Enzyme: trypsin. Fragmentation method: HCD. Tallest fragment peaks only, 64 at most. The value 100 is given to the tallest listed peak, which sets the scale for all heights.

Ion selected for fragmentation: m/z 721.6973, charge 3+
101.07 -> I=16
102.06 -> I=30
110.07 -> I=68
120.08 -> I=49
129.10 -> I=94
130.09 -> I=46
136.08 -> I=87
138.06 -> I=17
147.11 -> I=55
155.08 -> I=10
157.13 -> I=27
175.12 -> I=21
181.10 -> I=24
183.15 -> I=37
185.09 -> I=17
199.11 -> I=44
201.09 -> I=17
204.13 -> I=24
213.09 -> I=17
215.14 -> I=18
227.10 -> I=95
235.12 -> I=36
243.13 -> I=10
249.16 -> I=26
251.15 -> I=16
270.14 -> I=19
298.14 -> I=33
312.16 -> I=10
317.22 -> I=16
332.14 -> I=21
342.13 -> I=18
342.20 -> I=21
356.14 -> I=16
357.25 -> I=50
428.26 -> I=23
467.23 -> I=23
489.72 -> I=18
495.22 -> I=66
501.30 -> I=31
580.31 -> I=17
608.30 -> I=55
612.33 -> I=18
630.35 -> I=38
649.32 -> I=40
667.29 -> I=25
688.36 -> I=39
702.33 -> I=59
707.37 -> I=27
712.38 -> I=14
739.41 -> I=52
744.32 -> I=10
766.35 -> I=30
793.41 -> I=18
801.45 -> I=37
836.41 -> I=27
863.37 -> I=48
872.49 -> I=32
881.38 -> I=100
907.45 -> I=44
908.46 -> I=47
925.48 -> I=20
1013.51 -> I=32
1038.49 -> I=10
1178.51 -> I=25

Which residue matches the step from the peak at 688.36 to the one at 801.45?
The interval measures 113.09 and matches leucine or isoleucine (L/I), residue mass 113.08.

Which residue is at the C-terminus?
Lysine, written K.

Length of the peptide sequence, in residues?
It has 20 residues.

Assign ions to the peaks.
147.11 [y1 +K] | 204.13 [y2 +G] | 317.22 [y3 +L] | 688.36 [y6 +EQN] | 801.45 [y7 +I] | 872.49 [y8 +A] | 1013.51 [y19²⁺] | 235.12 [b2 +HP] | 667.29 [b6] | 766.35 [b7 +V] | 881.38 [b8 +D] | 489.72 [b9²⁺ +P] | 1178.51 [b11 +EA] | 129.10 [y1-H2O] | 130.09 [y1-NH3] | 332.14 [b3-H2O] | 863.37 [b8-H2O] | 298.14 [internal PEA] | 312.16 [internal PDV] | 342.13 [internal DPE] | 101.07 [imm. Q] | 102.06 [imm. E] | 110.07 [imm. H]

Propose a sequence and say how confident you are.
HPDVSMVDPEALAIEQNLGK
Estimated confidence: high

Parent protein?
Microtubule-associated protein 1B (MAP1B, P46821), residues 2214 to 2233.

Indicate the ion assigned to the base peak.
Ion: b8. m/z: 881.38. Corresponds to the first 8 residues (HPDVSMVD), charge 1+.